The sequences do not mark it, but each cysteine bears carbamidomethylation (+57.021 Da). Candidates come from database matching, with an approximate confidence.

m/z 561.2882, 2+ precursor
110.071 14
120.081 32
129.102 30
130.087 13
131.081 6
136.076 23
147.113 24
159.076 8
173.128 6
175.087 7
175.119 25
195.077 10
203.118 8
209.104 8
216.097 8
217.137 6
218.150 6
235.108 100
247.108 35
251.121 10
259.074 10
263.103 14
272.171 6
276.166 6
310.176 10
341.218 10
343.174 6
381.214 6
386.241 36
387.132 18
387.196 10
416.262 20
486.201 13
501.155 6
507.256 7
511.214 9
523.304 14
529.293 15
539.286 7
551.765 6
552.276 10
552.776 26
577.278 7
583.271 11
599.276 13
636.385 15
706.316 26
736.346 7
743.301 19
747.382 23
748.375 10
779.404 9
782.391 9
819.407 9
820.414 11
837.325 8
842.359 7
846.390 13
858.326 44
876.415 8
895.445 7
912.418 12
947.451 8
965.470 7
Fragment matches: 110.07 (immonium H); 129.10 (y1-18); 130.09 (y1-17); 147.11 (y1); 195.08 (b2-64); 218.15 (y2); 259.07 (b2); 310.18 (y6-17^2); 341.22 (internal QVL); 386.24 (y4); 387.13 (b3); 486.20 (b4); 523.30 (y5); 529.29 (precursor-64^2); 552.78 (precursor-17^2); 636.39 (y6); 736.35 (b6)
Proposed peptide: (-17.03)-QM(+15.99)QVLHPAAK
Confidence in the match: good
Mods: cyclisation to pyroglutamate on the N-terminus and oxidation on M2; Monoisotopic mass: 1120.5699 Da; Error: -7.2 ppm; Share of listed intensity explained: 29%; Bonds covered: 7 of 9; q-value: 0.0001; Observed mass: 1120.562 Da; Order not shown by the fragments: Q1-M2, P7-A8
Probably mixed in: DFDCSDAYK (2+, m/z 560.72): 263.10 (b2); 381.21 (y3); 583.27 (y5); 743.30 (y6); 858.33 (y7)

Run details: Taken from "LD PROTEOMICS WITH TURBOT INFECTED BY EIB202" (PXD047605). Organism: Scophthalmus maximus. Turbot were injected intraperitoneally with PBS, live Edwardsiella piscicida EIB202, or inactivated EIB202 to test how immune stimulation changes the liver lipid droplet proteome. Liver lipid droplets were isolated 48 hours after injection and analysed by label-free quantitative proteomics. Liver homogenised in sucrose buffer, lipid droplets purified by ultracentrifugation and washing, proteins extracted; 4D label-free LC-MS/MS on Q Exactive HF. Sample details: material: liver lipid droplets; time: 48 hours post-injection; treatment: PBS injection (control). The protease used was trypsin. Instrument: Q Exactive HF (fragmentation by HCD).